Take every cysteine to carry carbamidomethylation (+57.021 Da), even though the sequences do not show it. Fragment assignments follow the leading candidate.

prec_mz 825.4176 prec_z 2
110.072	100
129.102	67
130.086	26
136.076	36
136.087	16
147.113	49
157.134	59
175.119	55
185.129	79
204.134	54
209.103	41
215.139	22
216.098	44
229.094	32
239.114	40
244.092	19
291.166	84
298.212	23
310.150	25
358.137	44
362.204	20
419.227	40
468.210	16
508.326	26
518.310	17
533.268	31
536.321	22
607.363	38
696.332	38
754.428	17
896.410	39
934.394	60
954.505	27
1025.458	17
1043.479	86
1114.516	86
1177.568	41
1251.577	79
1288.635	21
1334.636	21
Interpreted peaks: y1 at 147.113, y2 at 204.134, y3 at 291.166, y4 at 362.204, y5 at 419.227, y6 at 533.268, y7 at 696.332, y9 at 896.410, y10 at 1043.479, y11 at 1114.516, y12 at 1251.577, b2 at 185.129, b3 at 298.212, b5 at 536.321, b6 at 607.363, b7 at 754.428, b9 at 954.505, b12 at 1288.635, y1-H2O at 129.102, y1-NH3 at 130.086, b5-H2O at 518.310, a2 at 157.134, a5 at 508.326, HA internal at 209.103, LT internal at 215.139, GAS internal at 216.098, TH internal at 239.114, THA internal at 310.150, immonium H at 110.072, immonium Y at 136.076
Peptide call: ALLTHAFAEYNGASGK
Confidence in the match: near certain, 99%
Molecular formula: C74H112N20O23
Error: -0.2 ppm

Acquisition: Species listed for the study: Spodoptera frugiperda and Trichoplusia ni. Sample details: strain: Sf21; material: cells; extract: tryptic peptides, high pH reversed-phase prefractionated; method: MaxQuant Andromeda peak list, HCD FTMS. Protein cleavage by trypsin. These are deconvoluted peaks, so an ion of higher charge, the precursor included, can appear at its 1+ m/z.